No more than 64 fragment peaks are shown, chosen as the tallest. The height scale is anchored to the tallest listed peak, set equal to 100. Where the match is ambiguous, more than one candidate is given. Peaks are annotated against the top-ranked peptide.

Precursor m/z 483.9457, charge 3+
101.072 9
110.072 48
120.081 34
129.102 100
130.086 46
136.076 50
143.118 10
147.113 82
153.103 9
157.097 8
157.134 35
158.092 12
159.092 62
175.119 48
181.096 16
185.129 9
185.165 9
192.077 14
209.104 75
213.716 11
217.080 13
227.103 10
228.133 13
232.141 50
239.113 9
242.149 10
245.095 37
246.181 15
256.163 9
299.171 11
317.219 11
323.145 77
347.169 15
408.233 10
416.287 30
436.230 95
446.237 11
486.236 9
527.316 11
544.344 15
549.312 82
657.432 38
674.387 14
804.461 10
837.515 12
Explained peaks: 101.072: immonium Q, 110.072: immonium H, 129.102: y1-H2O, 130.086: y1-NH3, 147.113: y1, 209.104: b2, 228.133: int(NL), 242.149: int(LQ), 245.095: int(PM(+15.99)), 246.181: y2, 299.171: int(QVA), 317.219: y3, 323.145: b3, 408.233: a4, 416.287: y4, 436.230: b4, 486.236: int(PM(+15.99)LQ), 527.316: y5-NH3, 544.344: y5, 549.312: b5, 657.432: y6, 804.461: y7, 837.515: y8-CH4SO
Best hit: AHNLLPM(+15.99)LQVAVK, 0.99
Elemental formula: C65H112N18O17S; Theoretical neutral mass: 1448.8174 Da; Mass error: -1.4 ppm; Explained intensity: 65%; Observed mass: 1448.815 Da

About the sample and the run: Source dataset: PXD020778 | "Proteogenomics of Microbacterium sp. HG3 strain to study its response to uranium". The sample material stems from Microbacterium sp. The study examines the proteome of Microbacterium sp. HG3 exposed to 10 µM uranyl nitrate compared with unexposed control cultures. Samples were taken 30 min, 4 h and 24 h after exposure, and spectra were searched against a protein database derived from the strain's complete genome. Sample details: strain: HG3. For digestion, trypsin was used. The instrument was Q Exactive HF.